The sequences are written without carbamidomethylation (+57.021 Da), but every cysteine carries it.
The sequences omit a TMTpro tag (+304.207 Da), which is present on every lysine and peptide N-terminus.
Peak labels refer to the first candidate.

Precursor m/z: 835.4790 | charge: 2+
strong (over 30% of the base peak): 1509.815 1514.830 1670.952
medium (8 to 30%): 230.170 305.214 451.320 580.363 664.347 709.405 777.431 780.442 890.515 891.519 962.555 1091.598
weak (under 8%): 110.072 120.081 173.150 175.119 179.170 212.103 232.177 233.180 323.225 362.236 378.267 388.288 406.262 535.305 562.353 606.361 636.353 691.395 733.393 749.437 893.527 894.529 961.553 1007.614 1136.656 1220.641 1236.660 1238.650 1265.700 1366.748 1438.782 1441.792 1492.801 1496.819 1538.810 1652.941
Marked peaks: 451.320 = y1; 580.363 = y2; 709.405 = y3; 780.442 = y4; 893.527 = y5; 406.262 = b1; 535.305 = b2; 664.347 = b3; 777.431 = b4; 890.515 = b5; 961.553 = b6; 562.353 = y2-H2O; 691.395 = y3-H2O; 378.267 = a1; 636.353 = a3; 749.437 = a4; 305.214 = cleaved tag
Plausible peptides:
1. TEEILAEEK (prob. 99%)
Modified residues: only the fixed ones
Molecular formula: C61[13C]14H126N12[15N]4O25
Calculated mass: 1668.9431 Da
Precursor mass error: +0.2 ppm
Bond coverage: 8 of 8
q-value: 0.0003
Protein's organism: Python bivittatus
Neutral mass: 1668.943 Da

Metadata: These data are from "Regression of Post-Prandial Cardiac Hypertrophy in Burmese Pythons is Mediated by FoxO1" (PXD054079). Taxon: Python bivittatus. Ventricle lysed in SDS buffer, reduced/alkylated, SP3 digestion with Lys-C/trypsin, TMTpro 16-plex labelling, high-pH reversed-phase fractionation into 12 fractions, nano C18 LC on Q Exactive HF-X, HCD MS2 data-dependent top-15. Conditions of this sample: material: heart ventricle tissue; mixed: pooled feeding timepoints (TMT multiplex). The digesting enzyme was trypsin. MS/MS acquired on Q Exactive HF-X. The software merged each recognised isotope cluster into one peak at charge 1.